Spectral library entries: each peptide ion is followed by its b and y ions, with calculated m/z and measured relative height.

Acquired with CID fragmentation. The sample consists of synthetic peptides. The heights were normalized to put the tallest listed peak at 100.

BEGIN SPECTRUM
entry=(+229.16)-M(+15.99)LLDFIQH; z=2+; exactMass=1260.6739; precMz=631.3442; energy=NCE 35
     peak_mz            I   Annotation
--------------------------------------
    1106.612          100           b7
     978.553           57           b6
     718.401           54           b4
     544.288           46           y4
     865.469           32           b5
     284.135           11           y2
     603.374           11           b3
     397.219            4           y3
     490.290            4           b2
END SPECTRUM

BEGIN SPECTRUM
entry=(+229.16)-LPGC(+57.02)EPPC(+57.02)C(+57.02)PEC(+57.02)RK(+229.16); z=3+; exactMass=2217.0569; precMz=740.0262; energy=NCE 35
     peak_mz            I   Annotation
--------------------------------------
     716.839          100       y9(2+)
     938.412           76      y13(2+)
     786.402           25           b5
     343.254           23           b1
     668.312            9       y8(2+)
     889.886            6      y12(2+)
     376.276            5           y1
    1432.670            5           y9
     346.707            4       y3(2+)
     657.359            4           b4
     692.407            4           y3
     532.377            3           y2
     539.770            3       y6(2+)
     861.375            3      y11(2+)
     918.503            3           y5
     459.755            2       y5(2+)
     619.786            2       y7(2+)
     781.360            2      y10(2+)
     921.901            2      b13(2+)
     497.328            1           b3
     883.455            1           b6
    1335.617            1           y8
    1526.664            1          b11
END SPECTRUM

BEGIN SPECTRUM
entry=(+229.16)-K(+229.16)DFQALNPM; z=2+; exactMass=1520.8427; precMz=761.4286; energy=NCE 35
     peak_mz            I   Annotation
--------------------------------------
     581.355          100       b6(2+)
     524.813           67       b5(2+)
     702.455           27           b2
     247.111           20           y2
    1275.746           20           b7
     489.295           13       b4(2+)
    1161.703           13           b6
     361.154            7           y3
    1048.619            7           b5
END SPECTRUM

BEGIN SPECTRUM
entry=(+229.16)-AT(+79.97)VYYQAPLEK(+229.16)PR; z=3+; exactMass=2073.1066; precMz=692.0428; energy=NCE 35
     peak_mz            I   Annotation
--------------------------------------
     665.888          100       y9(2+)
     796.954           50      y11(2+)
     484.808           13       y6(2+)
     747.419           11      y10(2+)
     968.609            8           y6
     629.430            7           y3
     744.353            5           b4
     315.218            3       y3(2+)
     482.221            3           b2
     520.327            3       y7(2+)
     584.356            3       y8(2+)
     901.978            3      b11(2+)
     581.290            2           b3
     950.505            2      b12(2+)
    1039.646            2           y7
    1106.512            2           b7
     272.172            1           y2
     301.207            1           b1
     758.472            1           y4
     871.556            1           y5
     907.416            1           b5
    1035.475            1           b6
END SPECTRUM